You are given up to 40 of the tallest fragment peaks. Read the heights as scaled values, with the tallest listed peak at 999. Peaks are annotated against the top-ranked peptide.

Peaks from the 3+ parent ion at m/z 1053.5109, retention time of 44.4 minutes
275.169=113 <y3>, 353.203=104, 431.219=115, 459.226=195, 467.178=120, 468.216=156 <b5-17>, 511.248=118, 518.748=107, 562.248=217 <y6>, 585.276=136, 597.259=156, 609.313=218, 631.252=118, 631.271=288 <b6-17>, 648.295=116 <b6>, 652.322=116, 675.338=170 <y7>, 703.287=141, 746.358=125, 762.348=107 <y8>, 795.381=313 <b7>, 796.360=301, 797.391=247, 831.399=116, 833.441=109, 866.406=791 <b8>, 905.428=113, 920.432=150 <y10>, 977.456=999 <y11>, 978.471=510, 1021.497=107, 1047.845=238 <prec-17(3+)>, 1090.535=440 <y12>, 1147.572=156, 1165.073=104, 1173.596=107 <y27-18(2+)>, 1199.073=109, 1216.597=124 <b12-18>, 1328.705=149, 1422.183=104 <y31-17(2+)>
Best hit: QGIADYFAPASISSTTSGSGGILGGTSLGDDGAK
Certainty: highly likely, 90%
Molecular formula: C134H212N36O52
Monoisotopic mass: 3157.5051 Da
Precursor error: +1.8 ppm
Bonds covered: 10 of 33
Observed mass: 3157.511 Da

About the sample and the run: Species sampled: Caulobacter vibrioides NA1000. Recorded for this sample: strain: NA1000; material: whole cells. Protease for the digest: trypsin. Instrument: timsTOF Pro.